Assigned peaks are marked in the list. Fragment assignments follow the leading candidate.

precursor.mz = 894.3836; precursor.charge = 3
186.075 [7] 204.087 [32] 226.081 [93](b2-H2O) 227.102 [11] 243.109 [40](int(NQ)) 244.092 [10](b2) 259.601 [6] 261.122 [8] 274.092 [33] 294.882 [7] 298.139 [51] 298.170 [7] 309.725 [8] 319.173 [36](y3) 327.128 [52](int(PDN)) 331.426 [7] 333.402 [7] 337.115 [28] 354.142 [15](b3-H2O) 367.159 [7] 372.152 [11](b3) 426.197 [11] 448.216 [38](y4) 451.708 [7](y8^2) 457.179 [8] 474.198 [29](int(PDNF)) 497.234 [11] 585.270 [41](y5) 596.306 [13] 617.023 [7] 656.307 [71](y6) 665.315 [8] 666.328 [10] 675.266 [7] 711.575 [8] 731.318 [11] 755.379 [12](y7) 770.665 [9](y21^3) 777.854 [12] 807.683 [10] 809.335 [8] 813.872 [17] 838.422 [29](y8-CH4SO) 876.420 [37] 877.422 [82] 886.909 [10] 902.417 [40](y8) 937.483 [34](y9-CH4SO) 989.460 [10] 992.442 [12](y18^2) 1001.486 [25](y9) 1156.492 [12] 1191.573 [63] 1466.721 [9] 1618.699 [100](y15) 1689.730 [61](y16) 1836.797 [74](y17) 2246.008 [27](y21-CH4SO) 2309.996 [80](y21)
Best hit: ENQPDNFFAGGEDC(cam)VVM(ox)VAHESGR 99%
Calculated monoisotopic mass: 2680.1282 Da
Share of listed intensity explained: 62%
Bond coverage: 13 of 23
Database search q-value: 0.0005
Species: Homo sapiens
Residues the ladder does not order: E1-N2, P4-N6, G10-V15, S22-R24

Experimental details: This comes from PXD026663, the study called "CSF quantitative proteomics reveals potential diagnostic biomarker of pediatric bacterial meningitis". The sample under study is from Homo sapiens. Sample details: material: cerebrospinal fluid. The protein sample was treated with trypsin for digestion. Instrument for these spectra: Q Exactive. These are deconvoluted peaks, so an ion of higher charge, the precursor included, can appear at its 1+ m/z.